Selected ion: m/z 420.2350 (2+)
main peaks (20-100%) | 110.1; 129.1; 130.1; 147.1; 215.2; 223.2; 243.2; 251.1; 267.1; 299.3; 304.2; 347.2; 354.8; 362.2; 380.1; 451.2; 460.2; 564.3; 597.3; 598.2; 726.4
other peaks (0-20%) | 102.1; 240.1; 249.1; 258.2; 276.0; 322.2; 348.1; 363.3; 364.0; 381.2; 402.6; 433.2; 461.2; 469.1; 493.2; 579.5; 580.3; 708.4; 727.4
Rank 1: LEHLAEK
Match confidence: good
Intensity explained: 70%
Bonds covered: 6 of 6
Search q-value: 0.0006
Source protein: Alpha-actinin-2 (ACTN2, P35609)
Measured neutral mass: 838.455 Da
Annotated peaks: 147.1: y1, 276.0: y2, 347.2: y3, 460.2: y4, 597.3: y5, 299.3: y5²⁺, 726.4: y6, 243.2: b2, 380.1: b3, 493.2: b4, 564.3: b5, 129.1: y1-H2O, 258.2: y2-H2O, 580.3: y5-NH3, 708.4: y6-H2O, 362.2: b3-H2O, 215.2: a2, 110.1: imm H, 381.2: b3 isotope, 461.2: y4 isotope, 598.2: y5 isotope, 727.4: y6 isotope

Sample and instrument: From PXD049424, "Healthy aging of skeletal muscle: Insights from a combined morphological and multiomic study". The origin of the sample is Homo sapiens. Label-free proteomic profiling of healthy human skeletal muscle biopsies from two groups, to describe molecular differences in muscle under physiological conditions. The proteomes of the two groups were compared as part of a combined morphological, transcriptomic and proteomic study. Experimental condition: material: skeletal muscle biopsy; clinical group: healthy (no neuromuscular disorder); extract: whole tissue protein lysate, tryptic digest. The proteins had been digested by trypsin. Data were collected with HCD fragmentation on Orbitrap Fusion Lumos. Fragments were measured at unit resolution, so match them within 0.5 m/z.